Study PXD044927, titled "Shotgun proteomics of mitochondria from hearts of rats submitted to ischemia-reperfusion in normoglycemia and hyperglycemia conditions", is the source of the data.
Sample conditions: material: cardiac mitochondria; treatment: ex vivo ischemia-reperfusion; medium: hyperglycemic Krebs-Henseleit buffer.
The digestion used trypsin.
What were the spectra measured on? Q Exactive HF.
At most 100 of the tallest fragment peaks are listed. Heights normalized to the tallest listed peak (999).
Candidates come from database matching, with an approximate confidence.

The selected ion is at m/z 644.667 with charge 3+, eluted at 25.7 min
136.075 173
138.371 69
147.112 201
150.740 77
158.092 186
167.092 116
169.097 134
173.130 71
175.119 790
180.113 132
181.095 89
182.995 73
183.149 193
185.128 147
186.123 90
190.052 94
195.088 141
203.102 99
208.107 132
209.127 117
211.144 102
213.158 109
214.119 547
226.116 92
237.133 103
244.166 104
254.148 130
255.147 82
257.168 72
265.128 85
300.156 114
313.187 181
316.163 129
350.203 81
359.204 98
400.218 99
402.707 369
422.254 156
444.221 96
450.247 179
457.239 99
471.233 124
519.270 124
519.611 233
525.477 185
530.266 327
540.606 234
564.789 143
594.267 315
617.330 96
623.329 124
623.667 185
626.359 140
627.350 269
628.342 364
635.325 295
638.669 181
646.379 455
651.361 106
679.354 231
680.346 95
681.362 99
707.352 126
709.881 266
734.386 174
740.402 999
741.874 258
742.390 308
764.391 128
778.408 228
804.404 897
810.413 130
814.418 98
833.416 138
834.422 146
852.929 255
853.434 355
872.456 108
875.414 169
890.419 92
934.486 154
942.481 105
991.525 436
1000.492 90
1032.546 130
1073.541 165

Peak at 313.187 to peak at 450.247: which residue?
The gap is 137.060, which matches histidine (H), residue mass 137.059.

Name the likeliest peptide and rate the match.
VNVHGGAVSLGHPIGM(+15.99)SGAR, 99%

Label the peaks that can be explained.
mz,ion
740.402,y8-CH4SO
804.404,y8
175.119,y1
214.119,b2
991.525,b11
402.707,y8 2+
530.266,y6-CH4SO
594.267,y6
635.325,b7
709.881,y16-CH4SO 2+
741.874,y16 2+
540.606,y17 3+
778.408,y17-CH4SO 2+
158.092,y1-NH3
313.187,b3
638.669,prec-H2O 3+
450.247,b4
734.386,b8
422.254,a4
934.486,y10-CH4SO
564.789,b12 2+
810.413,y17 2+
707.352,y7
471.233,y9 2+
186.123,a2